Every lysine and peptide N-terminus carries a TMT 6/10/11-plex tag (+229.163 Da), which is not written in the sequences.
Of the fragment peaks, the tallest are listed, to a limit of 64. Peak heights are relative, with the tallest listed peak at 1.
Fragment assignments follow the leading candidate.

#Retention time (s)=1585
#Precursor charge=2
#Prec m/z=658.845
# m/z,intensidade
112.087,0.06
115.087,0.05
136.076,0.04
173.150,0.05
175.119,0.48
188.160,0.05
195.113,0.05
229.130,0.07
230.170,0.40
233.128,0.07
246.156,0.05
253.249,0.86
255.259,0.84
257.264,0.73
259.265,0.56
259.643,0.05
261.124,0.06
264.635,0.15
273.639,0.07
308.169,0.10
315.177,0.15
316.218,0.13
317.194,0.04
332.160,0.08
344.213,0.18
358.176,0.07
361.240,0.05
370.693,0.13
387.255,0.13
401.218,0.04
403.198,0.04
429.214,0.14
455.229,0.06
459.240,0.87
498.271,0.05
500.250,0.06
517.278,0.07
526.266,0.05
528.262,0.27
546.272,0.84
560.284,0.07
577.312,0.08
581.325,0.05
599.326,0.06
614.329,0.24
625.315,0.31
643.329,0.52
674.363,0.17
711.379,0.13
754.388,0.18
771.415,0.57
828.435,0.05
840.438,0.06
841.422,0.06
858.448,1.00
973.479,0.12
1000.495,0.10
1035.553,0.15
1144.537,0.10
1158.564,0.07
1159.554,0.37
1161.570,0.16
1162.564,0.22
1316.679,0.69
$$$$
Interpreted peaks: 112.087 Imm-R-NH3, 136.076 Imm-Y, 175.119 y1, 195.113 internal PP, 229.130 y2-NH3, 230.170 whole tag, 233.128 internal PY-CO, 246.156 y2, 261.124 internal PY, 316.218 a1, 317.194 y3, 332.160 internal PYA, 344.213 b1, 358.176 internal PPY, 403.198 internal PYAA, 429.214 internal PPYA, 455.229 internal PPPY, 459.240 b2, 500.250 internal PPYAA, 526.266 internal PPPYA, 528.262 b3-H2O, 546.272 b3, 560.284 y5-NH3, 577.312 y5, 625.315 b4-H2O, 643.329 b4, 674.363 y6, 754.388 y7-NH3, 771.415 y7, 840.438 y8-H2O, 841.422 y8-NH3, 858.448 y8, 973.479 y9, 1000.495 b7, 1316.679 precursor
Sequence: NDSPPPYAAR (prob. 0.99)
Mods: only the fixed ones | Formula: C55[13C]4H90N15[15N]O18 | Matched intensity: 58% | Cleavages seen: 8 of 9 | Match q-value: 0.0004 | Organism: Pisum sativum | Measured neutral mass: 1315.675 Da | Order not shown by the fragments: P6-Y7

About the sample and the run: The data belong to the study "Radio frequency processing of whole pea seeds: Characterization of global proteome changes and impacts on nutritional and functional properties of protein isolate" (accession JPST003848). The sample was obtained from Lathyrus oleraceus subsp. oleraceus. Sample details: material: seed protein isolate. Digest: trypsin. Instrument | Q Exactive.